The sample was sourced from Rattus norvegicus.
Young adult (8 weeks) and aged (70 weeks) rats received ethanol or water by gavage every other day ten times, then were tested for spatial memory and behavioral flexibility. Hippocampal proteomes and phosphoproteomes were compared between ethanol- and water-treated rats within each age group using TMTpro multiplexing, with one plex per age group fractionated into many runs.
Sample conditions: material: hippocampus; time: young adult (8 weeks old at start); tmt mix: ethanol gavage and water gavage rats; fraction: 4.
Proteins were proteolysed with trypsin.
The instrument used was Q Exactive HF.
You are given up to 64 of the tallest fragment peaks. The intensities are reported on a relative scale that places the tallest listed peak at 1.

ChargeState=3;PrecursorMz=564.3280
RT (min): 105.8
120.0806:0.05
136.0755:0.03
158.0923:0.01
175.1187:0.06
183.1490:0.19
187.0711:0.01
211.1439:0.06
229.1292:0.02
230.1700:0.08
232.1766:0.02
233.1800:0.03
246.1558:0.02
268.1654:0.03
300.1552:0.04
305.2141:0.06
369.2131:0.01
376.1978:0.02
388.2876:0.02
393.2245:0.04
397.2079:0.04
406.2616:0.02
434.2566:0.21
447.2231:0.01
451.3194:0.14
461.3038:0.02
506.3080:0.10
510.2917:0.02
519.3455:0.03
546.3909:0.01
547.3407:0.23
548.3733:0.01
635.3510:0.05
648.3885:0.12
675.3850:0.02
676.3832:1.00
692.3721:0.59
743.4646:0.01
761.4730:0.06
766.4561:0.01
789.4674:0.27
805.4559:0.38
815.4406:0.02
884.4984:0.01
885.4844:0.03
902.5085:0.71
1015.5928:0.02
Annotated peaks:
676.3832: b3
902.5085: y8
692.3721: y6
805.4559: y7
789.4674: b4
547.3407: b2
434.2566: b1
183.1490: int IP-CO
648.3885: a3
506.3080: y4
175.1187: y1
761.4730: a4
305.2141: intact tag
211.1439: int IP
635.3510: y5
120.0806: imm(F)
397.2079: int PLGE
393.2245: y3
300.1552: int LGE
885.4844: y8-NH3
519.3455: a2
268.1654: int PLG
376.1978: y3-NH3
406.2616: a1
229.1292: y2-NH3
1015.5928: y9
510.2917: int PLGEL
246.1558: y2
158.0923: y1-NH3
884.4984: y8-H2O
187.0711: int GE
447.2231: int GELF
Ranked matches: {"(+304.21)-EIEIPLGELFAR": "99%"}
PTMs: a TMTpro tag on the N-terminus
Formula: C72[13C]7H128N16[15N]2O22
Error: -0.3 ppm
Share of listed intensity explained: 91%
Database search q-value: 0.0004
Precursor neutral mass: 1689.962 Da